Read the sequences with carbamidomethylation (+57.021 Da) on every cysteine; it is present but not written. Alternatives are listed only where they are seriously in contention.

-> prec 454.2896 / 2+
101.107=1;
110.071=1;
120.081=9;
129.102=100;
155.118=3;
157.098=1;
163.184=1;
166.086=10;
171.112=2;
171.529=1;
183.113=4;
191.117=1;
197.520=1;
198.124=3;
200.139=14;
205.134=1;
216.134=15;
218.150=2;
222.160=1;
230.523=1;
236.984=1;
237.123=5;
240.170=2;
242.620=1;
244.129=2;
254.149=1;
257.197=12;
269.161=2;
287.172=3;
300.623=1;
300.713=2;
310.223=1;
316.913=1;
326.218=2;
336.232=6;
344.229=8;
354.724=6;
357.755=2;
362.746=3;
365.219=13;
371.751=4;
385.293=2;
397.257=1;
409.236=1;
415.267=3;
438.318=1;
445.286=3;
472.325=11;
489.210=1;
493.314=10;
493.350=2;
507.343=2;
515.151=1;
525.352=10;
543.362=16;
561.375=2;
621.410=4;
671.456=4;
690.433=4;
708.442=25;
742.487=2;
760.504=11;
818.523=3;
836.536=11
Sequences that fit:
1. AKSKKKAF - firm
Formula: C42H74N12O10; Share of listed intensity explained: 60%; Bond coverage: 7 of 7; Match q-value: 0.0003; Protein: Large ribosomal subunit protein uL3 (rpl-3, P50880); Protein positions: 123-130; Observed mass: 906.565 Da
Matched peaks:
101.107  imm K
120.081  imm F
166.086  y1
183.113  b2-NH3
198.124  internal-KS-H2O
200.139  b2
216.134  internal-KS
237.123  y2
257.197  internal-KK
269.161  b3-H2O
287.172  b3
326.218  internal-KSK-H2O
336.232  b6++
344.229  internal-KSK
354.724  y6++
362.746  b7-H2O++
365.219  y3
371.751  b7++
385.293  internal-KKK
397.257  b4-H2O
415.267  b4
445.286  precursor-H2O++
472.325  internal-KSKK
493.314  y4
525.352  b5-H2O
543.362  b5
621.410  y5
671.456  b6
690.433  y6-H2O
708.442  y6
742.487  b7
818.523  y7-H2O
836.536  y7

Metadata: The analysed material came from Caenorhabditis elegans. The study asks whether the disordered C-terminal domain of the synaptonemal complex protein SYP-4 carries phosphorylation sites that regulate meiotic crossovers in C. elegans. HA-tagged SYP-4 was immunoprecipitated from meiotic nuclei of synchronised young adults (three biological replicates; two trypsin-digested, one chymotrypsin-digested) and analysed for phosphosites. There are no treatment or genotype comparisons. Experimental condition: strain: syp-4::ha(ie29); gfp::cosa-1(meIs8); genotype: HA-tagged SYP-4, GFP-tagged COSA-1; material: meiotic nuclei from germline; time: young adult (48 hours after L1); medium: peptone-enriched nematode growth medium with E. coli OP50; treatment: bait: anti-HA antibody (SYP-4::HA); extract: anti-HA immunoprecipitation, in-gel digestion. Cleaved with chymotrypsin.